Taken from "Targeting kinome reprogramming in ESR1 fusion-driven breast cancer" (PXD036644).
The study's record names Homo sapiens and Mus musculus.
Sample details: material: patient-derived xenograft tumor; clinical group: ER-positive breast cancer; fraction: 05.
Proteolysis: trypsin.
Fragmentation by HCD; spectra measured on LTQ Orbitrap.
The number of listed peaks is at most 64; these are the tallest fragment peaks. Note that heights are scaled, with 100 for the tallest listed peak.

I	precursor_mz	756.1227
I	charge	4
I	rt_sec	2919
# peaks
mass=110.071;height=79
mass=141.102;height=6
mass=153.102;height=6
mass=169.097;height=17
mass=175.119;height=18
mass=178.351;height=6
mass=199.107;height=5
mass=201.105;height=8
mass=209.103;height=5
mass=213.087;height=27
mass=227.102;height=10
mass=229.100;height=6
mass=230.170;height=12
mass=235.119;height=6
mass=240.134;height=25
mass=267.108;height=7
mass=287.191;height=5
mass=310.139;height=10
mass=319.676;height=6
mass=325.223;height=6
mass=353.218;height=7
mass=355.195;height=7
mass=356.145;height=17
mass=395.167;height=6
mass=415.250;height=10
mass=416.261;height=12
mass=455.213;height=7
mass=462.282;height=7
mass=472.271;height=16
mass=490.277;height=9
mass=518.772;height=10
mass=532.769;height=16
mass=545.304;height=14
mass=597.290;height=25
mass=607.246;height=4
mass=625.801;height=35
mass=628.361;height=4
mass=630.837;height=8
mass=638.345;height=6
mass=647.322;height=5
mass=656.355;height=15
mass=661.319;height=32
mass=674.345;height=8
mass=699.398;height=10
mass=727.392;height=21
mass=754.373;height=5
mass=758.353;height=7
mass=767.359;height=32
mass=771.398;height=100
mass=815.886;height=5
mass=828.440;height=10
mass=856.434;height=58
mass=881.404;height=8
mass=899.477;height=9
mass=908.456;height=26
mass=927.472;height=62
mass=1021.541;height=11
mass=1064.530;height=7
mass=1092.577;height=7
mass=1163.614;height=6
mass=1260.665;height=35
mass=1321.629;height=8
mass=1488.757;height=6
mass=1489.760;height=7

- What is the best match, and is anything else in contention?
  [TMT6plex]-GQGPSAEAHEGAPDPMPAALHPEEVAAR
Conf.: 0.99
Close rivals: -

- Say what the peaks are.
  110.071 -> imm. H, 141.102 -> AP-CO internal, 169.097 -> AP internal, 175.119 -> y1+, 199.107 -> PE-CO internal, 201.105 -> PM-CO internal, 209.103 -> AH internal, 213.087 -> PD internal, 227.102 -> PE internal, 229.100 -> PM internal, 230.170 -> whole tag, 235.119 -> HP internal, 240.134 -> PAA internal, 267.108 -> HE internal, 287.191 -> b1+, 310.139 -> PDP internal, 353.218 -> PAAL internal, 356.145 -> PEE internal, 395.167 -> AHEG internal, 415.250 -> b2+, 416.261 -> y4+, 455.213 -> PEEV internal, 472.271 -> b3+, 490.277 -> PAALH internal, 532.769 -> b9++, 545.304 -> y5+, 597.290 -> b10++, 625.801 -> b11++, 628.361 -> a5+, 630.837 -> y12++, 638.345 -> b5-H2O+, 656.355 -> b5+, 661.319 -> b12++, 674.345 -> y6+, 699.398 -> a6+, 727.392 -> b6+, 754.373 -> y7-NH3+, 758.353 -> b14-H2O++, 767.359 -> b14++, 771.398 -> y7+, 815.886 -> b15++, 828.440 -> a7+, 856.434 -> b7+, 881.404 -> b16++, 899.477 -> a8+, 908.456 -> y8+, 927.472 -> b8+, 1021.541 -> y9+, 1064.530 -> b9+, 1092.577 -> y10+, 1163.614 -> y11+, 1260.665 -> y12+, 1321.629 -> b12+, 1488.757 -> y14+, 1489.760 -> y14+ iso1

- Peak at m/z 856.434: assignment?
  For m/z 856.434, the assignment is b7+: the first 7 residues (GQGPSAE), charge 1+.

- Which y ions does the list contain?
  y1, y4, y5, y6, y7, y8, y9, y10, y11, y12 and y14.

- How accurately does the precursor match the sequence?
  The calculated value is m/z 756.1226, and the resulting error is +0.1 ppm.